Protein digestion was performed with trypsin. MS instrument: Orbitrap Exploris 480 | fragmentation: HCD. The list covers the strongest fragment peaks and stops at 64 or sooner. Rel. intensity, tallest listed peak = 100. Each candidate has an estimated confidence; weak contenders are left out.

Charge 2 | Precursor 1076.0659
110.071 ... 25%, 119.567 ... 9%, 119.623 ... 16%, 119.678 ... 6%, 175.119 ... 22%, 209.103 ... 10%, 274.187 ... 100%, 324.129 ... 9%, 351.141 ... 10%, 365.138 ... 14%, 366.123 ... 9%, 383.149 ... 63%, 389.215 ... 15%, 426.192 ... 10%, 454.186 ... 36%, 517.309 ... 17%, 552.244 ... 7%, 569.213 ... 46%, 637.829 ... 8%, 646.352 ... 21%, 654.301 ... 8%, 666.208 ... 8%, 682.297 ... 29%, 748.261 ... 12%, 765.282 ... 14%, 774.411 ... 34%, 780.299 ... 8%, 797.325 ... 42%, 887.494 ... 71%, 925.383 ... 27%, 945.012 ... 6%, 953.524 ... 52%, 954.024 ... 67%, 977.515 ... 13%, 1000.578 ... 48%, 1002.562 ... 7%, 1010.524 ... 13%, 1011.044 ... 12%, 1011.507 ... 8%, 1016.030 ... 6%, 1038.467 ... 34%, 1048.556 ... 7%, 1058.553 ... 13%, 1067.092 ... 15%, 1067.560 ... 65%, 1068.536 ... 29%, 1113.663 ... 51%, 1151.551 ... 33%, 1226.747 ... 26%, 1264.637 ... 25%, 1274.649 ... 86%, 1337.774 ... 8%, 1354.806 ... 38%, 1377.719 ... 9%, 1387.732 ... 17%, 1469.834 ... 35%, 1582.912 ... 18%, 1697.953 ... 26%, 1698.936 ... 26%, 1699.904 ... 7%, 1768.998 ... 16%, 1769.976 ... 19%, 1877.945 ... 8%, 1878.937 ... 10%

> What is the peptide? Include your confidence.
MNHADLDQLLILQEKDVR - 0.99

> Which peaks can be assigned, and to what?
274.19: y2
887.49: y7
954.02: y16²⁺+i
1067.56: prec-NH3²⁺
383.15: b3
953.52: y16²⁺
1113.66: y9
1000.58: y8
569.21: b5
797.33: b7
1354.81: y11
454.19: b4
1469.83: y12
774.41: y6
1038.47: b9
1151.55: b10
682.30: b6
925.38: b8
1226.75: y10
1697.95: y14
110.07: imm. H
1264.64: b11
175.12: y1
646.35: y5
1582.91: y13
517.31: y4
389.22: y3
365.14: b3-H2O
1878.94: b16+i
209.10: internal-HA
426.19: a4
324.13: internal-HAD
366.12: b3-NH3
1377.72: b12
654.30: a6
780.30: b7-NH3
1337.77: y11-NH3
1877.95: b16
945.01: y16-NH3²⁺

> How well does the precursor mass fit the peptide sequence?
The calculated value is m/z 1076.0650, and the resulting error is +0.9 ppm.